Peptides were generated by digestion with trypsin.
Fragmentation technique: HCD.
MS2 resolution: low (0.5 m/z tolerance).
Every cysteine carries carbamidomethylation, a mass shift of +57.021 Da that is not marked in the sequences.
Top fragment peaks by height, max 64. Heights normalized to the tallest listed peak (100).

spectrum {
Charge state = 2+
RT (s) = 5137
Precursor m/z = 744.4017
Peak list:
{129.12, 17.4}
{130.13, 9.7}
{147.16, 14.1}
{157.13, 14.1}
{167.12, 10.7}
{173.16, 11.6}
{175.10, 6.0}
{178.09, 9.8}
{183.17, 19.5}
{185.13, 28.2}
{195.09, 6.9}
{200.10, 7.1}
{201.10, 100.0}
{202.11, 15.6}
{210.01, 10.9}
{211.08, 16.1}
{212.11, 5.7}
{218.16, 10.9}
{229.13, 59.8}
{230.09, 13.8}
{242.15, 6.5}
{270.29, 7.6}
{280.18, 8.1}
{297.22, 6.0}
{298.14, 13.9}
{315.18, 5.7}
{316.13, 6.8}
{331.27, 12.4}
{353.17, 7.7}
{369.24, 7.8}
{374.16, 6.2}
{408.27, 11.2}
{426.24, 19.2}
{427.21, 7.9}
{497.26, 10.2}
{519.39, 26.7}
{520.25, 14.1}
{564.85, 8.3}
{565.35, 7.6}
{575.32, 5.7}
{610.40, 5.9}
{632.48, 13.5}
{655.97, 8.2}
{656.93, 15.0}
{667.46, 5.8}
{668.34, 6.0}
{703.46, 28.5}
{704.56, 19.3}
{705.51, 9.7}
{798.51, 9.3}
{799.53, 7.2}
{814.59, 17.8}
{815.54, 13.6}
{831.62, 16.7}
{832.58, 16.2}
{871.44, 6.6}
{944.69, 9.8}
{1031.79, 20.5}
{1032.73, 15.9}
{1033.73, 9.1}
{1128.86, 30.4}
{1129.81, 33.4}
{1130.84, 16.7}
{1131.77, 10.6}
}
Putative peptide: EVMPSIQALGMLAK
Match probability: 99%
Intensity explained: 46%; Bond coverage: 11 of 13; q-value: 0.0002; Observed mass: 1486.789 Da; Stretches of unproven order: E1-V2, G10-M11
Fragment ions: y1 147.16, y2 218.16, y3 331.27, y5 519.39, y6 632.48, y7 703.46, y8 831.62, y9 944.69, y10 1031.79, y11 1128.86, y11++ 564.85, b2 229.13, y1-H2O 129.12, y2-H2O 200.10, y8-NH3 814.59, b2-H2O 211.08, a2 201.10, y10 isotope 1032.73